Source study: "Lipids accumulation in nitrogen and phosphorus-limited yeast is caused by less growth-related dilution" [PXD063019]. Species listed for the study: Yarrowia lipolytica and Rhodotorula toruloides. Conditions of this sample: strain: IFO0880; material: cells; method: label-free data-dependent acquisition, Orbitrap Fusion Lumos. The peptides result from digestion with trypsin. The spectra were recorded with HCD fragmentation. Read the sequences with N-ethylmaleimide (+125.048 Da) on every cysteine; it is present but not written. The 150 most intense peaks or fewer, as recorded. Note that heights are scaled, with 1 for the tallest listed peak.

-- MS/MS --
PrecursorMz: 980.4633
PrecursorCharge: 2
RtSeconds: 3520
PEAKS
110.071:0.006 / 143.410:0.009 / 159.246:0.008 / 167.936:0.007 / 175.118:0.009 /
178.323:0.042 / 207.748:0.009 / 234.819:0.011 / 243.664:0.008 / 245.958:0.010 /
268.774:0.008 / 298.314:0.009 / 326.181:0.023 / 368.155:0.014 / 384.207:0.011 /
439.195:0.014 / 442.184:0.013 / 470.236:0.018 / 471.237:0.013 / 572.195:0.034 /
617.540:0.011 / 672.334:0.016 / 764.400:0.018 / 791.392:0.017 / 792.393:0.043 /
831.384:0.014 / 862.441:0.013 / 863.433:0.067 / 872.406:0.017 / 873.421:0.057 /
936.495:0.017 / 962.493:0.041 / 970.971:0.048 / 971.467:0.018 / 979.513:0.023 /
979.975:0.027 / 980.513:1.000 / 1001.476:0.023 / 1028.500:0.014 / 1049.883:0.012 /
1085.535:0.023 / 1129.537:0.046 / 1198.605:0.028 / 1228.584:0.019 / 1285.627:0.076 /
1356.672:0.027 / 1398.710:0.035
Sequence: GM(ox)EEVLGVQQPVNDSWR
Certainty: high
Mods: oxidation on M2
Elemental formula: C83H130N24O29S
Calculated monoisotopic mass: 1958.9156 Da
Matched intensity: 13%
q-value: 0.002
Measured neutral mass: 1958.912 Da
Residues the ladder does not order: G1-V5, G7-V8, P11-W16
Fragment assignments: 175.118 (y1), 831.384 (b8), 873.421 (y7), 1001.476 (y8), 1129.537 (y9), 1285.627 (y11), 1398.710 (y12)
Probably co-isolated: QQQAFSALGGVAEAPREEA, charge 2, m/z 979.98; its peaks: 672.334 (y6), 872.406 (y8), 1028.500 (y10), 1198.605 (y12), 1356.672 (y14)